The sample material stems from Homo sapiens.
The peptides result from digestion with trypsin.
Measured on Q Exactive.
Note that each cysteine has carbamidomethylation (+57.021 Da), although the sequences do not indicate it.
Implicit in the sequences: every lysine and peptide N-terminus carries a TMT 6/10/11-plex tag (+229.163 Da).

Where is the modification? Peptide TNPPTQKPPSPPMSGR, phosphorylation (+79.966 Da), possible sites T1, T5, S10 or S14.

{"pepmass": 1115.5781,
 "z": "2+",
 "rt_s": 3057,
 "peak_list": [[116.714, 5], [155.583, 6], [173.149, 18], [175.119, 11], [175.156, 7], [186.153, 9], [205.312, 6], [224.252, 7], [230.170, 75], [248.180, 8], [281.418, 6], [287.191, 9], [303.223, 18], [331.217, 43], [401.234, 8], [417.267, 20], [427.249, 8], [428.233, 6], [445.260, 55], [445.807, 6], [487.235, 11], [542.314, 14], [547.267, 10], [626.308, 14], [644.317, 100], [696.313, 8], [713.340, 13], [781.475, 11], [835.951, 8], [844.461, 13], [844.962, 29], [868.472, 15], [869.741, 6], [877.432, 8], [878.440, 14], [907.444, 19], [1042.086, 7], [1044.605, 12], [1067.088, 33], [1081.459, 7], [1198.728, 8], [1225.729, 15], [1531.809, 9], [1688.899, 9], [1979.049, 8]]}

The fragment evidence, y5 at 547.267 and y6 at 644.317, agrees with S10 but not with S14. b6 at 868.472 and b7 at 1225.729: consistent with S10, not with T5. The site that agrees with b1 at 331.217, b2 at 445.260 and b7 at 1225.729 is S10 and not T1. Modification site S10, peptide TNPPTQKPPS[Phospho]PPMSGR.

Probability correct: 0.99
Annotation: y6 = 644.317 | whole tag = 230.170 | b2 = 445.260 | b1 = 331.217 | a2 = 417.267 | y9-98 = 907.444 | a1 = 303.223 | b7 = 1225.729 | b6 = 868.472 | y6-18 = 626.308 | b3 = 542.314 | y7-98 = 713.340 | y14-98(2+) = 844.461 | y1 = 175.119 | internal PPTQK = 781.475 | y5 = 547.267 | b2-18 = 427.249 | b2-17 = 428.233